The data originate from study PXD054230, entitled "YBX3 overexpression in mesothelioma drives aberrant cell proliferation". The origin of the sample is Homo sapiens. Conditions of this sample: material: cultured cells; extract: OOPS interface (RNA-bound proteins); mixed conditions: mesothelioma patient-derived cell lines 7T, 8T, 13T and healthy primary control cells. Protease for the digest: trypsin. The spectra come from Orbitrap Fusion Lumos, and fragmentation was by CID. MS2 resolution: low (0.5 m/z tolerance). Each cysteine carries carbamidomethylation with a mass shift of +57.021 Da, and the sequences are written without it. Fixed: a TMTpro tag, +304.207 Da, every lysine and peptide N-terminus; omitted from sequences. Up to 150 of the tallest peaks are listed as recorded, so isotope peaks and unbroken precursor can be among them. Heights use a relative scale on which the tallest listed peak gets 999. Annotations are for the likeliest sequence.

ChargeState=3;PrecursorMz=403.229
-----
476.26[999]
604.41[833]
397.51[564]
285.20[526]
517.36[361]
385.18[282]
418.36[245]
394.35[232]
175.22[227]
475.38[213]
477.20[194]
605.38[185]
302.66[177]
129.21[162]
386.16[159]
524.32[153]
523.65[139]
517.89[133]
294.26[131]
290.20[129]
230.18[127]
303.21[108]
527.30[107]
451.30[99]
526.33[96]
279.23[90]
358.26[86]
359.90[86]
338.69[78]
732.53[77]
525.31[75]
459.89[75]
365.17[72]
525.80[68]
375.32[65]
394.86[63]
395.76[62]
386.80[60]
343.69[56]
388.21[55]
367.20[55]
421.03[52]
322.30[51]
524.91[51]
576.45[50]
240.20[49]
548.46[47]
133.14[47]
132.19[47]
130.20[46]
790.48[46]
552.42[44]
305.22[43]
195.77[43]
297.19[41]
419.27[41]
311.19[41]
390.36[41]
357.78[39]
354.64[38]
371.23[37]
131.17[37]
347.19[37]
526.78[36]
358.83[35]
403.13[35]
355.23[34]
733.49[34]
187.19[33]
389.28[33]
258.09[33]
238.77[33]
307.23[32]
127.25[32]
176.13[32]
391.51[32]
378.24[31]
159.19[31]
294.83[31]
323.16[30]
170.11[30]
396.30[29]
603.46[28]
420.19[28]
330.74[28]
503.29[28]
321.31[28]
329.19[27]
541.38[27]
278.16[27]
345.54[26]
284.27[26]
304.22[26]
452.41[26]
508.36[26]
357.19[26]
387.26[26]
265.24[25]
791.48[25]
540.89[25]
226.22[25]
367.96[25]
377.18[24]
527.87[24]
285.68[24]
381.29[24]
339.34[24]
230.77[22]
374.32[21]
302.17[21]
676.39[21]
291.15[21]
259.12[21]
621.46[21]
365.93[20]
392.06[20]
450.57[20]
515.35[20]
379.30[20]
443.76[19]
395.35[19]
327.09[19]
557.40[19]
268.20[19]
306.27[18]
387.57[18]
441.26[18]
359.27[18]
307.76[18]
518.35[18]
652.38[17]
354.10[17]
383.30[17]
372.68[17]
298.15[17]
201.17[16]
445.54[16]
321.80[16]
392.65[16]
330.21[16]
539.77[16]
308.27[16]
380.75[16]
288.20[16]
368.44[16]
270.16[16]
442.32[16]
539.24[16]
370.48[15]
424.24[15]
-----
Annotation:
ion	m/z
y1 +R	175.22
y5 2+	302.66
b5-H2O 2+	451.30
b1 or y4	418.36
b2 or b7 2+	517.36
y5 or b3	604.41
precursor-H2O 3+	397.51
Imm-W	159.19
Top hit: LVSWEGGR
Confidence: 35%
Not ruled out: other (65%)